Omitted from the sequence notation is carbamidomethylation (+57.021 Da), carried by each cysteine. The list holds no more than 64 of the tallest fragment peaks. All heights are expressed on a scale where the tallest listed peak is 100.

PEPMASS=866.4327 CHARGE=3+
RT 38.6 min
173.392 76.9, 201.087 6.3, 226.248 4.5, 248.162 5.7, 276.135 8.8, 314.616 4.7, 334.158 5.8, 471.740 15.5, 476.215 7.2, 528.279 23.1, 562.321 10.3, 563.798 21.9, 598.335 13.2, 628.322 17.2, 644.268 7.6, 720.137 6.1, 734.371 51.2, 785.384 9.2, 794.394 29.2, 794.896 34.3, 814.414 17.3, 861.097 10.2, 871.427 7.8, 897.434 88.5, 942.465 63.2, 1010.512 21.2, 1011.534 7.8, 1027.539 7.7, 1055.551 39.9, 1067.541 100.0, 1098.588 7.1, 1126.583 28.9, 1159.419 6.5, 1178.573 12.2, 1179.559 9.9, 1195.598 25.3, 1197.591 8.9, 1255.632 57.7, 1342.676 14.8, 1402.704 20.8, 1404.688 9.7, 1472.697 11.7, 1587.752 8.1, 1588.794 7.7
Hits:
1) RVDNITDGALAEFQGIYGDNSLTK (very strong, 99%)
Formula: C112H177N31O40; Matched intensity: 80%; Cleavages seen: 14 of 23; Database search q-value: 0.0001; Species: Ferrimicrobium acidiphilum; Precursor neutral mass: 2596.276 Da
Peak labels:
y2 248.16
y5 562.32
y7 734.37
y8 897.43
y9 1010.51
y10 1067.54
y11 1195.60
y12 1342.68
b5 598.34
b7 814.41
b8 871.43
b9 942.47
b9 2+ 471.74
b10 1055.55
b10 2+ 528.28
b11 1126.58
b11 2+ 563.80
b12 1255.63
b12 2+ 628.32
b13 1402.70
b15 2+ 794.39
y11-NH3 1178.57
b15-H2O 2+ 785.38
a11 1098.59
internal-AE 201.09
internal-FQ 276.14
internal-AEFQ 476.22
b15 2+ isotope 794.90

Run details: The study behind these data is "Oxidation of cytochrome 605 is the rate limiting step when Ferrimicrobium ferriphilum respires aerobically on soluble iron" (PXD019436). The sample originates from Ferrimicrobium acidiphilum DSM 19497. Experimental condition: run type: fraction series; strain: DSM 19497; material: cells; fraction: basic reverse phase fraction 11. For digestion, trypsin was used. Peptides were fragmented with HCD and the spectra were recorded on Orbitrap Fusion.